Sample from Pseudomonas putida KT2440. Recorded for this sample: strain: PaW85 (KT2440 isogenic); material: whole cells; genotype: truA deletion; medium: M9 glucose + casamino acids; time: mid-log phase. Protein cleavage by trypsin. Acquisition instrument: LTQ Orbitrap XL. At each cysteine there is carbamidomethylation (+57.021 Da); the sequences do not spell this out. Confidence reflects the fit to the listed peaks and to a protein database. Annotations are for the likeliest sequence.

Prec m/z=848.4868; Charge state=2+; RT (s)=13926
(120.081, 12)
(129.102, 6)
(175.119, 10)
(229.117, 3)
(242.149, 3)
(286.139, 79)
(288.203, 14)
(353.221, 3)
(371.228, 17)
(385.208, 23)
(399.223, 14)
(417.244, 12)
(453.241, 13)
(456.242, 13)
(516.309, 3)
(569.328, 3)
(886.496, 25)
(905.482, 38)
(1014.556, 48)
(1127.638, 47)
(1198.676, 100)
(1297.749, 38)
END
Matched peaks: 175.119 (y1 +R), 288.203 (y2 +L), 417.244 (y3 +E), 516.309 (y4 +V), 886.496 (y7 +EQL), 1014.556 (y8 +Q), 1127.638 (y9 +L), 1198.676 (y10 +A), 1297.749 (y11 +V), 229.117 (b2 +ID), 286.139 (b3 +G), 399.223 (b4 +L), 569.328 (b6 +VA), 371.228 (a4), 242.149 (internal LQ), 385.208 (internal DGLV)
Proposed peptides:
- IDGLVALQEQLVELR (confidence 99%)
PTMs: none
Chemical formula: C75H130N20O24
Calculated mass: 1694.9567 Da
Precursor mass error: +1.4 ppm
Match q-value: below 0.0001
Source protein: Transcriptional regulator, MerR family (PP_5140, Q88CP0)
Position in protein: 95-109
Organism: Pseudomonas putida
Observed mass: 1694.959 Da
Order not shown by the fragments: I1-D2, E9-L11